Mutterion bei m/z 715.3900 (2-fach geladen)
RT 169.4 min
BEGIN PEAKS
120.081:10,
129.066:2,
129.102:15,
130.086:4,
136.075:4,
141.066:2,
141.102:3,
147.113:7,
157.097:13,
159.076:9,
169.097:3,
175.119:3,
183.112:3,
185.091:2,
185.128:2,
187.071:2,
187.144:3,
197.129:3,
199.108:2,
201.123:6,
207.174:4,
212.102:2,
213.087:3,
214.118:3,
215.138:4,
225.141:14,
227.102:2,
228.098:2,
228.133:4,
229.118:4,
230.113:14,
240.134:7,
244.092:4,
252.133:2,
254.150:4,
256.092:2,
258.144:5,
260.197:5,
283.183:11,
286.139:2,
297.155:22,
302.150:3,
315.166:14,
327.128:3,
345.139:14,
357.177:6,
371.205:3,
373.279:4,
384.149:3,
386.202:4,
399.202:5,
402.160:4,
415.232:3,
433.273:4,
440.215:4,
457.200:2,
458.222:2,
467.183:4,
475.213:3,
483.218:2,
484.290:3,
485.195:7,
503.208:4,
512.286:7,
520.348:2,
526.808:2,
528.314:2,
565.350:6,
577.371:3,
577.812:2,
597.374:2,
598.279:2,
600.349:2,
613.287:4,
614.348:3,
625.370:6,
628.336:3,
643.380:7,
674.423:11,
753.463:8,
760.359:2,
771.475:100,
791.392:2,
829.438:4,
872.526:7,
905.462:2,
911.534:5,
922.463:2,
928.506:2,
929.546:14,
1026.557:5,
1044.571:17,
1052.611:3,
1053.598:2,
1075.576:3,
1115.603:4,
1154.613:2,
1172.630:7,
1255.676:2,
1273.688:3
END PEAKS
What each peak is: 147.11 [y1], 260.20 [y2], 373.28 [y3], 520.35 [y4], 577.37 [y5], 674.42 [y6], 771.48 [y7], 872.53 [y8], 929.55 [y9], 1044.57 [y10], 1115.60 [y11], 1172.63 [y12], 1273.69 [y13], 157.10 [b1], 258.14 [b2], 315.17 [b3], 386.20 [b4], 130.09 [y1-NH3], 911.53 [y9-H2O], 1026.56 [y10-H2O], 1154.61 [y12-H2O], 577.81 [y12-H2O++], 1255.68 [y13-H2O], 628.34 [y13-H2O++], 240.13 [b2-H2O], 297.16 [b3-H2O], 483.22 [b5-H2O], 129.10 [a1], 129.07 [internal-GA], 141.07 [internal-TG-H2O], 159.08 [internal-TG], 187.07 [internal-AD], 199.11 [internal-TP], 212.10 [internal-TGA-H2O], 230.11 [internal-TGA], 244.09 [internal-GAD], 252.13 [internal-PPG], 302.15 [internal-PGF], 345.14 [internal-TGAD], 399.20 [internal-PPGF], 415.23 [internal-PGFL], 512.29 [internal-PPGFL], 528.31 [internal-PGFLL], 625.37 [internal-PPGFLL], 120.08 [imm(F)]
Best match: [Carbamyl]-LTGADGTPPGFLLK - good, 90%
Modifications: carbamylation on the N-terminus; Calculated monoisotopic mass: 1428.7613 Da; Protein match: Mitochondrial 2-oxoglutarate/malate carrier protein (SLC25A11, Q02978); Position in protein: 109-122; Order taken from the database: none

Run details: Derived from Homo sapiens. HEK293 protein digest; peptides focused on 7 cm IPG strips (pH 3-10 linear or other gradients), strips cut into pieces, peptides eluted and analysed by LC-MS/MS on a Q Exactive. Sample conditions: run type: fraction series; strain: HEK293; material: cells; dose: 250 µg peptide; fraction: 01. Peptides were produced with trypsin as the protease. The peptide ions were fragmented by HCD.